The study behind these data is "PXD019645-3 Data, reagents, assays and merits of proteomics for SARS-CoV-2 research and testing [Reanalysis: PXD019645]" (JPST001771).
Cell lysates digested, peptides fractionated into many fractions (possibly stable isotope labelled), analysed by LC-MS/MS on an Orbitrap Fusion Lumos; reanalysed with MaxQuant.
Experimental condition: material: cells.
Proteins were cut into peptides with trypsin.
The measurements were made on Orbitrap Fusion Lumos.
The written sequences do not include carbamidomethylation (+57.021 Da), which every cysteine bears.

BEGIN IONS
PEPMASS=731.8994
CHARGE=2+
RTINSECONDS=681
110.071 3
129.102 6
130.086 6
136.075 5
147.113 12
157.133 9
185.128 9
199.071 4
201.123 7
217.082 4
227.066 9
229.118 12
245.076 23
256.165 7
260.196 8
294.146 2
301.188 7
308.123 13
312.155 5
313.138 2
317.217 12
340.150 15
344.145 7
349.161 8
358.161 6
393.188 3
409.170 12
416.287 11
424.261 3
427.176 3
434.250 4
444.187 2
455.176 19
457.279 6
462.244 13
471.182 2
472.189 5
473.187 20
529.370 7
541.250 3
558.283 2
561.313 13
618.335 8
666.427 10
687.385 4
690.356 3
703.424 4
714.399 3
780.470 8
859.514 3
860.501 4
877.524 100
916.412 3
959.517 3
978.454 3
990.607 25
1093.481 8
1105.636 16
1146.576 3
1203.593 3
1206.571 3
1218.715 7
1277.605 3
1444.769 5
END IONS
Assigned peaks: 147.11 (y1 +K); 260.20 (y2 +L); 317.22 (y3 +G); 416.29 (y4 +V); 529.37 (y5 +L); 666.43 (y6 +H); 780.47 (y7 +N); 877.52 (y8 +P); 990.61 (y9 +L); 1105.64 (y10 +D); 1218.72 (y11 +L); 245.08 (b2 +ED); 358.16 (b3 +L); 473.19 (b4 +D); 1146.58 (b10); 1203.59 (b11 +G); 129.10 (y1-18); 130.09 (y1-17); 860.50 (y8-17); 227.07 (b2-18); 340.15 (b3-18); 455.18 (b4-18); 916.41 (b8-18); 217.08 (a2); 201.12 (int. DL-28); 229.12 (int. DL); 344.15 (int. DLD); 349.16 (int. PNH); 462.24 (int. LPNH); 561.31 (int. PNHLV); 618.34 (int. PNHLVG); 110.07 (imm(H))
Ranking:
1. EDLDLPNHLVGLK (0.99)
Chemical formula: C65H107N17O21; Calculated mass: 1461.7827 Da; Explained intensity: 73%; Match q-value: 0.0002; Stretches of unproven order: E1-D2